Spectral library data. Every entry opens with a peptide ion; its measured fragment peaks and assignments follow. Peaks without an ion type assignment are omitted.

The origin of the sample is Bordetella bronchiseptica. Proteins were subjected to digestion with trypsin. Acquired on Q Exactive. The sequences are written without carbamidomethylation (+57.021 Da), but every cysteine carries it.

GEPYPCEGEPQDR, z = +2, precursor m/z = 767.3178
136.076;28 [imm(Y)]
159.076;8 [a2]
175.119;54 [y1]
187.072;15 [b2]
233.129;59 [int. PY-CO]
258.091;14 [int. PC]
261.123;16 [int. PY]
284.124;17 [b3]
515.258;29 [y4]
544.229;26 [y9²⁺]
701.319;23 [y6]
830.357;15 [y7]
990.394;21 [y8]
1087.451;100 [y9]
Estimated confidence: 0.99

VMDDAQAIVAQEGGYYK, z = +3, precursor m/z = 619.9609
101.071;32 [imm(Q)]
102.055;23 [imm(E)]
104.053;18 [imm(M)]
129.102;86 [y1-H2O]
130.086;30 [y1-NH3]
136.076;100 [imm(Y)]
147.112;42 [y1]
203.121;60 [a2]
310.175;41 [y2]
315.129;19 [int. DAQ]
433.137;19 [int. MDDA]
587.281;42 [y5]
660.261;18 [b6]
716.320;29 [y6]
731.301;26 [b7]
827.361;28 [b8-NH3]
844.385;18 [b8]
915.422;49 [y8]
Estimated confidence: 0.99

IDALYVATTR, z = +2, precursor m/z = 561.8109
112.087;4 [imm(R-NH3)]
136.075;25 [imm(Y)]
157.134;12 [int. AL-CO]
158.092;6 [y1-NH3]
175.119;23 [y1]
185.128;4 [int. AL]
187.071;5 [int. DA]
201.123;26 [a2]
229.118;100 [b2]
235.143;9 [int. YV-CO]
259.140;7 [y2-NH3]
263.140;5 [int. YV]
272.159;6 [a3]
276.165;5 [y2]
277.156;5 [int. LY]
300.155;74 [b3]
348.192;5 [int. ALY]
360.186;4 [y3-NH3]
377.213;8 [y3]
431.223;5 [y4-NH3]
448.251;33 [y4]
463.216;5 [int. DALY]
547.318;53 [y5]
693.346;14 [y6-NH3]
710.383;78 [y6]
823.465;20 [y7]
894.499;33 [y8]
1009.523;25 [y9]
Estimated confidence: 0.99